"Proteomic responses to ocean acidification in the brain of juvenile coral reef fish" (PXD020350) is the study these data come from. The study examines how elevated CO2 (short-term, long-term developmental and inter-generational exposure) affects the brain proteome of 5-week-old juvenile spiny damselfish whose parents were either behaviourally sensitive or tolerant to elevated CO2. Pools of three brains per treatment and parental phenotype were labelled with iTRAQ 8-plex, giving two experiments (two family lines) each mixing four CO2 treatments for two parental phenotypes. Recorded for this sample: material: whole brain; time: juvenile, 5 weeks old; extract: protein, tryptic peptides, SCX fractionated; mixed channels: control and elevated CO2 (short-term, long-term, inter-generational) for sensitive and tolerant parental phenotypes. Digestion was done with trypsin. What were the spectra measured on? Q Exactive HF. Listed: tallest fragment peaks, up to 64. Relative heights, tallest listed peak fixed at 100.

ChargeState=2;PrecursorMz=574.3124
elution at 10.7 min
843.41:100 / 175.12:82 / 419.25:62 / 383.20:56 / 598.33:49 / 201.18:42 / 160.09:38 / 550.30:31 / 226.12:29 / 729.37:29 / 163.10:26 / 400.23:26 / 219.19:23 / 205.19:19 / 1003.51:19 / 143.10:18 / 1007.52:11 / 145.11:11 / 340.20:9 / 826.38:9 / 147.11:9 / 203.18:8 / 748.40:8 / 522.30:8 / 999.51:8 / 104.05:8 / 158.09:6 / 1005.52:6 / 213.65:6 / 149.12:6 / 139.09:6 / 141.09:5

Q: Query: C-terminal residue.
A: Arginine (R)

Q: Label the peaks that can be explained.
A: 175.12 y1, 400.23 y3, 598.33 y5, 729.37 y6, 419.25 b1, 550.30 b2, 748.40 b4, 158.09 y1-17, 383.20 y3-17, 522.30 a2, 226.12 int PQ, 104.05 imm. M

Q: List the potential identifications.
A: [+304.2054]-NMPTPQR
Reliability: probable, 95%

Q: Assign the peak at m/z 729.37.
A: The peak at m/z 729.37 comes from y6, that is, the last 6 residues (MPTPQR), charge 1+.

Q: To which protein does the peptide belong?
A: Microtubule-associated protein RP/EB family member 3 (A0A3Q1HUN0), residues 153 to 159.

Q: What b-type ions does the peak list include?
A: b1, b2 and b4.

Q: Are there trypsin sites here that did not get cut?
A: Zero missed sites.